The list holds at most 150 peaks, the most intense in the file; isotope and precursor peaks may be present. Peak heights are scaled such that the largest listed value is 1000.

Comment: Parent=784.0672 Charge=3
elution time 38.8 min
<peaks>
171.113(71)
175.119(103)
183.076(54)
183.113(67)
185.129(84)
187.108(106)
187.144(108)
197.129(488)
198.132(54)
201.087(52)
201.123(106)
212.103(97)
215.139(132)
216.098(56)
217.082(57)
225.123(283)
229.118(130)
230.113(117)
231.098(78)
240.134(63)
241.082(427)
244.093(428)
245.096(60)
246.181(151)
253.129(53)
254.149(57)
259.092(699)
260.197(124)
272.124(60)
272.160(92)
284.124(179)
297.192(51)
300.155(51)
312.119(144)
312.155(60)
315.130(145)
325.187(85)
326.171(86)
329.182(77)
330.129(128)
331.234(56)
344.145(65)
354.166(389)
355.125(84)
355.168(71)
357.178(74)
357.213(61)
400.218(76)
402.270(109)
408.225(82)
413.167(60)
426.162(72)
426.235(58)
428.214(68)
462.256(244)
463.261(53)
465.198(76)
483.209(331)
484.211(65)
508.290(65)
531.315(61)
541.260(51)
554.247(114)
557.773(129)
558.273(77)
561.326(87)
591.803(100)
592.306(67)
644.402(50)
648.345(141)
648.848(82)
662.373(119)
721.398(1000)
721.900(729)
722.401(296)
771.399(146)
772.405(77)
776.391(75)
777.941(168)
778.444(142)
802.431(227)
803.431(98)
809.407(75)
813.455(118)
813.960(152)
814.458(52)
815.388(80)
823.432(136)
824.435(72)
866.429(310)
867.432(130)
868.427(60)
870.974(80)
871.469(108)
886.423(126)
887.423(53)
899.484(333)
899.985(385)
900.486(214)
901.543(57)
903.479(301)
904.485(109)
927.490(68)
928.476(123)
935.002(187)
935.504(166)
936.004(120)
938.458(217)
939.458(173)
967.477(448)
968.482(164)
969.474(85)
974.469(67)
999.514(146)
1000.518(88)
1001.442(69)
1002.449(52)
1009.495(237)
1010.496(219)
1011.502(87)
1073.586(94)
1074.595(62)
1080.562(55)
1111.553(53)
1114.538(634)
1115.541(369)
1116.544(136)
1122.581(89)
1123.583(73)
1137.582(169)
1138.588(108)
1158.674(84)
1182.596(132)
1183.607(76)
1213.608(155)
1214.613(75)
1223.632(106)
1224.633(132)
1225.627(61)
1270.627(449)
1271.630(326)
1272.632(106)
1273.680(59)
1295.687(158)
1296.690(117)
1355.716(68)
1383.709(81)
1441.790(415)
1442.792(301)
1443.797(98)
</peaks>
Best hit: LDDVRESLADVGITGM(ox)TVSEVK, confident
Modified residues: oxidation on M16
Elemental formula: C98H168N26O38S
Calculated monoisotopic mass: 2349.1734 Da
Precursor error: +2.7 ppm
Share of listed intensity explained: 32%
Bond coverage: 15 of 21
Protein: Nitrogen regulatory protein P-II (glnB, B6EJW1)
Taxon: Aliivibrio salmonicida
Measured neutral mass: 2349.180 Da
Identified fragments: 201.123: a2, 229.118: b2, 246.181: y2, 272.124: DVG internal, 272.160: y5-H2O²⁺, 300.155: LAD internal, 329.182: GITG internal, 330.129: DDV internal, 344.145: b3, 357.213: y3-H2O, 462.256: y4, 463.261: y4 iso1, 557.773: b10²⁺, 558.273: b10²⁺ iso1, 561.326: y5, 662.373: y6, 771.399: b15²⁺, 802.431: y8-CH4SO, 803.431: y8-CH4SO iso1, 809.407: y7, 815.388: b7, 866.429: y8, 867.432: y8 iso1, 886.423: b17-H2O²⁺, 903.479: y9-CH4SO, 904.485: y9-CH4SO iso1, 928.476: b8, 967.477: y9, 968.482: y9 iso1, 999.514: b9, 1000.518: b9 iso1, 1073.586: y11-CH4SO, 1074.595: y11-CH4SO iso1, 1080.562: y10, 1114.538: b10, 1115.541: b10 iso1, 1116.544: b10 iso2, 1137.582: y11, 1138.588: y11 iso1, 1213.608: b11, 1214.613: b11 iso1, 1270.627: b12, 1271.630: b12 iso1, 1272.632: b12 iso2, 1355.716: a13, 1383.709: b13

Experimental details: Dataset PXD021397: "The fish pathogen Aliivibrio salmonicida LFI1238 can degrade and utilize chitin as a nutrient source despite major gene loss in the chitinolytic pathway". The sample was sourced from Aliivibrio salmonicida LFI1238. Sample details: strain: LFI1238; medium: minimal medium with 1% beta-chitin as sole carbon source; time: mid-exponential phase. The protease here was trypsin. Fragmentation: HCD; instrument: Q Exactive.